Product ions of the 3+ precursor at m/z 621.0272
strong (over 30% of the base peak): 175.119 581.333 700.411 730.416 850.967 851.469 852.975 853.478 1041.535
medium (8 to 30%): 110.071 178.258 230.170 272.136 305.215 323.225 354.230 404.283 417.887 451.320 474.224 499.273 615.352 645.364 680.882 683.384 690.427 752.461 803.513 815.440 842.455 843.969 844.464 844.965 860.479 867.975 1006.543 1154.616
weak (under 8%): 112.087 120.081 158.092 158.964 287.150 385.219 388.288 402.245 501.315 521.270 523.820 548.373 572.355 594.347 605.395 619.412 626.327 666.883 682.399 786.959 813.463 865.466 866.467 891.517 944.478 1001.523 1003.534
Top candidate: (+304.21)-VFRLPEDQAVINR (99%)
Formula: C77[13C]7H138N22[15N]2O23; Monoisotopic mass: 1860.0542 Da; Intensity explained: 43%; Backbone bonds with an ion: 11 of 12; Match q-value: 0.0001; Organism: Mus musculus; Measured neutral mass: 1860.060 Da
Fragment annotation:
m/z 175.119: y1
m/z 402.245: y3
m/z 501.315: y4
m/z 572.355: y5
m/z 700.411: y6
m/z 815.440: y7
m/z 944.478: y8
m/z 1041.535: y9
m/z 521.270: y9^2
m/z 1154.616: y10
m/z 404.283: b1
m/z 354.230: b3^2
m/z 523.820: b6^2
m/z 581.333: b7^2
m/z 645.364: b8^2
m/z 680.882: b9^2
m/z 730.416: b10^2
m/z 786.959: b11^2
m/z 158.092: y1-17
m/z 272.136: y2-17
m/z 385.219: y3-17
m/z 683.384: y6-17
m/z 690.427: b3-17
m/z 803.513: b4-17
m/z 615.352: p-17^3
m/z 112.087: immonium R-17
m/z 120.081: immonium F
m/z 305.215: intact tag

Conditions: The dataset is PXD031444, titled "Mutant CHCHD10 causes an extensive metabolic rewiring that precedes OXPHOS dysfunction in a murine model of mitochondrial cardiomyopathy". The sample comes from Mus musculus. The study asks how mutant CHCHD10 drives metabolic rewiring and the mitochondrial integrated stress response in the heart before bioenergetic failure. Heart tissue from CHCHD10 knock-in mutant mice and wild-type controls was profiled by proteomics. The sample: material: heart. The digest was prepared with trypsin. Instrument = Orbitrap Fusion Lumos; fragmentation = HCD.